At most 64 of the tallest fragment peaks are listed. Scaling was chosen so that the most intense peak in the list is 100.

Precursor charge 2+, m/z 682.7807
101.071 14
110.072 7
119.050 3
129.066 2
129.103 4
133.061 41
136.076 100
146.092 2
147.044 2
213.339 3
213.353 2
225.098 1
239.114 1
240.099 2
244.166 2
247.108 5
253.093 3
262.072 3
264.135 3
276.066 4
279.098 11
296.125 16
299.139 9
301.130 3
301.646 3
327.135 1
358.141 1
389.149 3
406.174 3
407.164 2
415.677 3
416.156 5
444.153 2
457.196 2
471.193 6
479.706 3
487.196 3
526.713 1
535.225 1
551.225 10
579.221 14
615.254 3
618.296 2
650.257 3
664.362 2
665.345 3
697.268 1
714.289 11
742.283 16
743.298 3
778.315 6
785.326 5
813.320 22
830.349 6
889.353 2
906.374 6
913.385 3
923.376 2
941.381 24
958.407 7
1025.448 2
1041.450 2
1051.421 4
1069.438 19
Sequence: YYDHYAQQYN
Certainty: 99%
Other contenders: -
Modified residues: none | Chemical formula: C63H77N15O20 | Calculated mass: 1363.5469 Da | Specificity: one end was not made by the enzyme
Interpreted peaks: 101.071 Q immonium, 110.072 H immonium, 133.061 y1+, 136.076 Y immonium, 225.098 int(DH-CO), 253.093 int(DH), 279.098 y2-NH3+, 296.125 y2+, 299.139 a2+, 301.130 int(HY), 327.135 b2+, 406.174 y3-H2O+, 407.164 b6++, 416.156 int(YDH), 471.193 b7++, 487.196 int(DHYA), 526.713 b8-NH3++, 535.225 b8++, 551.225 a4+, 579.221 b4+, 714.289 a5+, 742.283 b5+, 785.326 a6+, 813.320 b6+, 906.374 y7-NH3+, 913.385 a7+, 923.376 b7-H2O+, 941.381 b7+, 1041.450 a8+, 1051.421 b8-H2O+, 1069.438 b8+

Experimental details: The specimen is from Xenopus laevis. The sample: material: calvaria bone (frontoparietal); time: stage NF60 (metamorphic tadpole). Cleaved with trypsin. The instrument used was Q Exactive HF-X. Charge deconvolution was applied to those fragments whose charge was readable.